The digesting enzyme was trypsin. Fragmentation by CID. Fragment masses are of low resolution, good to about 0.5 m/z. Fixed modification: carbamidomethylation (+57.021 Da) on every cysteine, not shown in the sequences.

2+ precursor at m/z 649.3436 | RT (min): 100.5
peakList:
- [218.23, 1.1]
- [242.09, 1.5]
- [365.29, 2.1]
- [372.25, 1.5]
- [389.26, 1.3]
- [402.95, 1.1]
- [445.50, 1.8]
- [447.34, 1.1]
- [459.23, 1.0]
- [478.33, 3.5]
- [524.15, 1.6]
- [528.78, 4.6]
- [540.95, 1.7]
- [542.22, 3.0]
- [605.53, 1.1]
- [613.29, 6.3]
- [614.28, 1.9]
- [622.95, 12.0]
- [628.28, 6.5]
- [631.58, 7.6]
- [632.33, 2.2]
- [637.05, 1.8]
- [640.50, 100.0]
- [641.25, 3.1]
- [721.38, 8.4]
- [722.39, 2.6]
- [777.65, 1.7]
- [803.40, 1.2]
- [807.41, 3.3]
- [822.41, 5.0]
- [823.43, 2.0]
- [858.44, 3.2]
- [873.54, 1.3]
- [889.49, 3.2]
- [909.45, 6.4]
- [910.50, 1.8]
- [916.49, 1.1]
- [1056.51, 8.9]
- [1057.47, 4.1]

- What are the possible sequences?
  QIFSTAGDIFAK
Confidence: confident, 99%
Competing matches: -

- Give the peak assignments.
  m/z 365.29: y3
m/z 459.23: b4-17
m/z 478.33: y4
m/z 528.78: y10(2+)
m/z 632.33: y6-18
m/z 640.50: parent-18(2+)
m/z 721.38: y7
m/z 722.39: y7 isotope
m/z 822.41: y8
m/z 823.43: y8 isotope
m/z 909.45: y9
m/z 910.50: y9 isotope
m/z 1056.51: y10
m/z 1057.47: y10 isotope

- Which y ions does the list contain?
  y3, y4, y7, y8, y9 and y10.

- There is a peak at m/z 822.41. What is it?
  That's y8 at m/z 822.41, in other words the last 8 residues (TAGDIFAK), charge 1+.

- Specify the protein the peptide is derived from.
  Choline transporter-like protein 1 (A0A8W8L2E3), residues 368 to 379; the same sequence is also encoded elsewhere (other genes: 2).

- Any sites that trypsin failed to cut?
  No.